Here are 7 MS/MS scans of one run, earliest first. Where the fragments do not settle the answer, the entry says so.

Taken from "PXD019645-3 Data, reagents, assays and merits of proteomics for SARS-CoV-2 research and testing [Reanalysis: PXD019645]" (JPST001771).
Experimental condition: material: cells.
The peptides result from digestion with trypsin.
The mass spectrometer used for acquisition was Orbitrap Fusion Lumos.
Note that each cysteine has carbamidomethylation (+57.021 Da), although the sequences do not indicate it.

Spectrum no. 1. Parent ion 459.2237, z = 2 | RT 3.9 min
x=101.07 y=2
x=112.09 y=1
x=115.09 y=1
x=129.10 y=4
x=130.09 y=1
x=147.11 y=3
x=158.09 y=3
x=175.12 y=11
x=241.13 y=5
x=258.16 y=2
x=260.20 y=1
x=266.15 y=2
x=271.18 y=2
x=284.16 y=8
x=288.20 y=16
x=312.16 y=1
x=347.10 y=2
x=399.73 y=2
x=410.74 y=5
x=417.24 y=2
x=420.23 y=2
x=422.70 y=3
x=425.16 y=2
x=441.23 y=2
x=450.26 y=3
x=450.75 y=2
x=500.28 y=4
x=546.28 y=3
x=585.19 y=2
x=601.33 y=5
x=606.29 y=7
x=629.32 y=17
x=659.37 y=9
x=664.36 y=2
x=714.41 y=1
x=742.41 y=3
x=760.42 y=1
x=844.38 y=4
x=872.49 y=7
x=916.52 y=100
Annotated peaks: none made
Plausible peptides: unknown
A peptide near this m/z would explain some peaks: TRLEEIR, 2+, precursor 458.76. Ions: 175.12 y1 | 258.16 b2 | 288.20 y2 | 417.24 y3 | 500.28 b4 | 546.28 y4 | 629.32 b5 | 659.37 y5 | 742.41 b6

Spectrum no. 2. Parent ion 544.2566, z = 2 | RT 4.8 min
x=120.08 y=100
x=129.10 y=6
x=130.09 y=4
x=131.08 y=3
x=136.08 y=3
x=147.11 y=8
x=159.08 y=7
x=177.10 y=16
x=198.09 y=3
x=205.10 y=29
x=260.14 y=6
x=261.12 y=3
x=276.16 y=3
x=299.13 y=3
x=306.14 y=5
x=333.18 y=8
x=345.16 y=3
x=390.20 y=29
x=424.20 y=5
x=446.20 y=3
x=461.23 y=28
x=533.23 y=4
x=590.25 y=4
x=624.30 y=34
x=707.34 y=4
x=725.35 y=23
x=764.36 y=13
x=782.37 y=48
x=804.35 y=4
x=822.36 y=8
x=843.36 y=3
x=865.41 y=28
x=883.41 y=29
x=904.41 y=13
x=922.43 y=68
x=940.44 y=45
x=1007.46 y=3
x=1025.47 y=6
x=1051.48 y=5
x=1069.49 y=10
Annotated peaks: none made
Plausible peptides: unidentified

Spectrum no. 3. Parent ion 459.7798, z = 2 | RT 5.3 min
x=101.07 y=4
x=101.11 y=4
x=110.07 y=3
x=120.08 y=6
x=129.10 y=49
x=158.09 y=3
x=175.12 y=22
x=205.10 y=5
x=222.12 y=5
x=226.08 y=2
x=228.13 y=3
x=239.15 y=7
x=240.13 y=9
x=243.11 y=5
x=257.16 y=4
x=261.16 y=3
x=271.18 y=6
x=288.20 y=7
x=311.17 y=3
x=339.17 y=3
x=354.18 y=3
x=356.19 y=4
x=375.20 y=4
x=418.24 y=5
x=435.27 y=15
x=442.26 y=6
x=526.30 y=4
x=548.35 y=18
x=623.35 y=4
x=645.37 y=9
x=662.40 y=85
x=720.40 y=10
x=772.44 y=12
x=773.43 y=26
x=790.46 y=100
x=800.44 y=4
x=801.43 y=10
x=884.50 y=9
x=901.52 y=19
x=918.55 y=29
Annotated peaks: 175.12 y1 | 288.20 y2 | 790.46 y6 | 375.20 b3 | 158.09 y1-NH3 | 271.18 y2-NH3 | 773.43 y6-NH3 | 101.11 a1 | 918.55 p | 101.07 immonium Q
Plausible peptides:
- KVM(ox)QKIR (about even)
- KQVRLM(ox)K (less likely)

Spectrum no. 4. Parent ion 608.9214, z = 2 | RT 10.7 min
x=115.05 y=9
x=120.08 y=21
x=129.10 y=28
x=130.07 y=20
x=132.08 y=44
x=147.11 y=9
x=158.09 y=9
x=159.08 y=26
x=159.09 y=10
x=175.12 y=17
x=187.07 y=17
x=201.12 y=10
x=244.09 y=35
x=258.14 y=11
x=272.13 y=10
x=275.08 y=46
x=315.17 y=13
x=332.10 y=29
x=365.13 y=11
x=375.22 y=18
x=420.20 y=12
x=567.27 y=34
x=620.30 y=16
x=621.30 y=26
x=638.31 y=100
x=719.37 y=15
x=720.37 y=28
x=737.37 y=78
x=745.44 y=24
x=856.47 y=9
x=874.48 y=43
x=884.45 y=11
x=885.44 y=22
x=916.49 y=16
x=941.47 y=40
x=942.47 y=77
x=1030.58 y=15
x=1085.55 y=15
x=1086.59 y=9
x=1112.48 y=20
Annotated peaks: none made
Plausible peptides: unknown

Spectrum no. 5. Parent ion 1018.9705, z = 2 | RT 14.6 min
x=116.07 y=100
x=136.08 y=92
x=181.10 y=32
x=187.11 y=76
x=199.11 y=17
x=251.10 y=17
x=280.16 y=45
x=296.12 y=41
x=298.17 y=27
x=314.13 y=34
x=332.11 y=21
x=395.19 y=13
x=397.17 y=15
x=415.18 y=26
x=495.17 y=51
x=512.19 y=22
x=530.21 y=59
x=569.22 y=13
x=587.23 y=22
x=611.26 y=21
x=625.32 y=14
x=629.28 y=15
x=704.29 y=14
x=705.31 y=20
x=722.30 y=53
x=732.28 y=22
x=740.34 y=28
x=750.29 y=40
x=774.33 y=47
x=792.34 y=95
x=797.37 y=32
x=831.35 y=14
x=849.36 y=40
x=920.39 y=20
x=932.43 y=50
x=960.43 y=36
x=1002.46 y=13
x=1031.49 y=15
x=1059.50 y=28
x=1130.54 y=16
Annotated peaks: none made
Plausible peptides: no confident match

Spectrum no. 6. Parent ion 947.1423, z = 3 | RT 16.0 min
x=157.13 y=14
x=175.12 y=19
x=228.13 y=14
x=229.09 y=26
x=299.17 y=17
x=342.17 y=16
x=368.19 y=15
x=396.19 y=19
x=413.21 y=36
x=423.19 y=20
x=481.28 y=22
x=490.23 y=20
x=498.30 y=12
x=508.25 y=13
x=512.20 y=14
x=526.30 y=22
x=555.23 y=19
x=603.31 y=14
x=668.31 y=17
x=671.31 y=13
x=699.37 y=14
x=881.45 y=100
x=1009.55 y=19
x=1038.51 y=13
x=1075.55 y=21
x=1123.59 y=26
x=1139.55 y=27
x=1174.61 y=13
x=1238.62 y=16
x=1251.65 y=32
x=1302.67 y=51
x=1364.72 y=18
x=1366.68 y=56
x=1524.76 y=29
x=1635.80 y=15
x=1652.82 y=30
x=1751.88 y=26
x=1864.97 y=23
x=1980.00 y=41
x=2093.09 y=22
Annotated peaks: none made
Plausible peptides: unknown

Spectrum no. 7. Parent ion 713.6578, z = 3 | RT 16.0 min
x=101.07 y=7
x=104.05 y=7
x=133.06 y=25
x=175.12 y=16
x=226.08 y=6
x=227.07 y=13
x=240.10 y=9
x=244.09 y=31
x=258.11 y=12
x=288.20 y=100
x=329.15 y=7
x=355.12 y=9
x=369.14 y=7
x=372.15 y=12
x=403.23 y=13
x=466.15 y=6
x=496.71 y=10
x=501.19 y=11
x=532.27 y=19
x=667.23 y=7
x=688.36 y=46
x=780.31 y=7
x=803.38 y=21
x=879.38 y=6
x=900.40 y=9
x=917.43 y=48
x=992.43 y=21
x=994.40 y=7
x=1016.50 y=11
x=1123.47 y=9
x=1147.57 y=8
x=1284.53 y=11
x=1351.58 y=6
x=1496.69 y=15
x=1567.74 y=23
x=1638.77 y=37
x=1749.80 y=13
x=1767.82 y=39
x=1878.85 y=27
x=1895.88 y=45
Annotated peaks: none made
Plausible peptides: unknown